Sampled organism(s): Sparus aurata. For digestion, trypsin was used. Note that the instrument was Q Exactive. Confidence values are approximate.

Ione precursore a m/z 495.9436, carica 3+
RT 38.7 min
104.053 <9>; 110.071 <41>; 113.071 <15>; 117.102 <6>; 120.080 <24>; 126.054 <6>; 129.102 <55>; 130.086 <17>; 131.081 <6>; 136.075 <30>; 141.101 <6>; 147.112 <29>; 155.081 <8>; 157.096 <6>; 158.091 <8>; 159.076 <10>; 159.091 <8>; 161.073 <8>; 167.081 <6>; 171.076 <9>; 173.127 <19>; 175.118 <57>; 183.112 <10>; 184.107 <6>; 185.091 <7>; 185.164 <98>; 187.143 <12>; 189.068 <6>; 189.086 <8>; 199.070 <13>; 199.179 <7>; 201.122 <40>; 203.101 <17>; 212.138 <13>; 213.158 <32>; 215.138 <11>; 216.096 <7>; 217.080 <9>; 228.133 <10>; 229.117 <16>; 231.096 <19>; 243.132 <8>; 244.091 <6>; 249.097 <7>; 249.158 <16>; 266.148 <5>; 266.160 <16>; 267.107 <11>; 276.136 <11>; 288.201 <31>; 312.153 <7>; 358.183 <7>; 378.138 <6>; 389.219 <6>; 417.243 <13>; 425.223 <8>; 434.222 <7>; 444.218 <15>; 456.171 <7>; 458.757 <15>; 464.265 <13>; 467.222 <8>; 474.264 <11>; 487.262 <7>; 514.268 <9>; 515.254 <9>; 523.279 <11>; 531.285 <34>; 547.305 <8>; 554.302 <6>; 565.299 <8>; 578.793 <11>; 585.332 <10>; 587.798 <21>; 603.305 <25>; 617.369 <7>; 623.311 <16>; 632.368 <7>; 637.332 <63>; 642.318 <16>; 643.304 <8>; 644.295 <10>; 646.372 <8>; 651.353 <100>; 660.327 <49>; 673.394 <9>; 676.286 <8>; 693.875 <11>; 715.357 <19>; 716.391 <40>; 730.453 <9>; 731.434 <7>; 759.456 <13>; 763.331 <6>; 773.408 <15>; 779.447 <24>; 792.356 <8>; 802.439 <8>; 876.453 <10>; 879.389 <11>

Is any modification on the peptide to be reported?
No.

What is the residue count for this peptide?
Residue count: 12.

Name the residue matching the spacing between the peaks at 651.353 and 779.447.
Peak-to-peak difference 128.094; matches lysine (K), residue mass 128.095.

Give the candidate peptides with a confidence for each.
VIVEEHKPHIER
P(correct): 0.99

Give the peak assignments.
175.118 y1, 417.243 y3, 554.302 y4, 651.353 y5, 779.447 y6, 458.757 y7 2+, 523.279 y8 2+, 587.798 y9 2+, 637.332 y10 2+, 425.223 y10 3+, 693.875 y11 2+, 213.158 b2, 158.091 y1-NH3, 514.268 y8-H2O 2+, 578.793 y9-H2O 2+, 185.164 a2, 110.071 imm. H